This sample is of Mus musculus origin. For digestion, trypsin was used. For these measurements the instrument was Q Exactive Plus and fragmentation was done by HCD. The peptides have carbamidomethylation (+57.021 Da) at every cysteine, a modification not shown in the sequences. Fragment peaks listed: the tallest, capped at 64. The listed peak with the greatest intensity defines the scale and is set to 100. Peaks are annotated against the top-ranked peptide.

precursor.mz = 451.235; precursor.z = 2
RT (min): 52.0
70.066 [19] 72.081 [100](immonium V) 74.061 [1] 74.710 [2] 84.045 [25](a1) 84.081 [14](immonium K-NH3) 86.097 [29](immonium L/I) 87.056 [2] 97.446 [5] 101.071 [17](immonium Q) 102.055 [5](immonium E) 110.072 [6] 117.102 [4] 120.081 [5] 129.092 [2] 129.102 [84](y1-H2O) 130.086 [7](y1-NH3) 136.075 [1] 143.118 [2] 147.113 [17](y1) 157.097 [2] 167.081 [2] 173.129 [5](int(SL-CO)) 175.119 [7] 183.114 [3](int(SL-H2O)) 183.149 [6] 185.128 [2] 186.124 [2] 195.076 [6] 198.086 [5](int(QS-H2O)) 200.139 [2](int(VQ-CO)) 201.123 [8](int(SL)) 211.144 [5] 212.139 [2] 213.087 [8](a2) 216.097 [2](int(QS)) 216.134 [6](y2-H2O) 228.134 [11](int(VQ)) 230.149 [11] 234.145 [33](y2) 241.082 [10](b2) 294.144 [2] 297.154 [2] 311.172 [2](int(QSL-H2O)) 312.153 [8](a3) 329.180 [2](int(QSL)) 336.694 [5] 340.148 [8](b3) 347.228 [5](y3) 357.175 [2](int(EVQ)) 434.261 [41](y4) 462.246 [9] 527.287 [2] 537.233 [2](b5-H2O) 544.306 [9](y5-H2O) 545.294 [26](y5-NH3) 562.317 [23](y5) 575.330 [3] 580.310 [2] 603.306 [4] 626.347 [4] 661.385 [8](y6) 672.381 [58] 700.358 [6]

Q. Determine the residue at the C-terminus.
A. Lysine (K).

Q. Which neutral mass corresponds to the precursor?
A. The m/z less the proton mass (1.00728), all multiplied by 2, is 900.455 Da.

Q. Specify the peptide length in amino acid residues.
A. Length: 8 residues.

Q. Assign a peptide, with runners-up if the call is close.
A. {"[Gln->pyro-Glu]-QEVQSLSK": "confident, 99%"}

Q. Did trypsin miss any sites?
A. None.

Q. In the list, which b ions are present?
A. b2 and b3.

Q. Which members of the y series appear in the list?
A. y1, y2, y3, y4, y5 and y6.

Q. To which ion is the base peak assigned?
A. m/z 72.081, ion immonium V, the immonium ion of valine.